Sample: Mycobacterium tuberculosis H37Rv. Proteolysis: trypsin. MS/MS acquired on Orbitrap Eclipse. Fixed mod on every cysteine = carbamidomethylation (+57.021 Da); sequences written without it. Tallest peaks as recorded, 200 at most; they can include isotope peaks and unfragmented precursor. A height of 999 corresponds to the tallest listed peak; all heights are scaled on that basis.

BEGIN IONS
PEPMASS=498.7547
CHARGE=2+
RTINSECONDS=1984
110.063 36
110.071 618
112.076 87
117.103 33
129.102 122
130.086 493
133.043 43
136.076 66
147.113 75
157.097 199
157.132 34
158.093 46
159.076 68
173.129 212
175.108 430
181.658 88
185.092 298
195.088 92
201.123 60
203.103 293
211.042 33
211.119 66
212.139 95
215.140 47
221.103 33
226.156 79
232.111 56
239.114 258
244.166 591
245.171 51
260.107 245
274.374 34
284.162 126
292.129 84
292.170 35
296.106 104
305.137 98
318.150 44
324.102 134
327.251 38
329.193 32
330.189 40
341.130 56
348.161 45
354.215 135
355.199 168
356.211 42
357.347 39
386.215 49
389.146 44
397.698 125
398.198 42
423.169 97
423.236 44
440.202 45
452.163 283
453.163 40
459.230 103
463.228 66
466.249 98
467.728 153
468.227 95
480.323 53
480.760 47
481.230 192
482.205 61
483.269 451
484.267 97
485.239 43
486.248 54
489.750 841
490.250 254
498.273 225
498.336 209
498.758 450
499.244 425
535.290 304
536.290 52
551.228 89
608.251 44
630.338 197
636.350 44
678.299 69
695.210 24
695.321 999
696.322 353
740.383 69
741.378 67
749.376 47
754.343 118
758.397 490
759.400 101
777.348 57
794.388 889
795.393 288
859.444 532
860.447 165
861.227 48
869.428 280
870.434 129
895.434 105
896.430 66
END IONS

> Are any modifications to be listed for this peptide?
No modifications to list.

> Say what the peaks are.
329.193: y3 +PGR, 386.215: y4 +G, 483.269: y5 +P, 630.338: y6 +F, 758.397: y7 +Q, 859.444: y8 +T, 239.114: b2 +HT, 158.093: y1-NH3, 221.103: b2-H2O, 211.119: a2, 489.750: prec-H2O^2+, 498.758: prec^2+, 110.071: Imm-H, 490.250: prec-H2O^2+ 13C, 759.400: y7 13C, 860.447: y8 13C

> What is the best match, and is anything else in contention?
HTQFPGPGR
Posterior probability: 0.99
Probable second peptide in the scan: TTVCYQPK [z=2] - 147.113: y1, 203.103: b2, 244.166: y2, 535.290: y4, 695.321: y5, 794.388: y6, 895.434: y7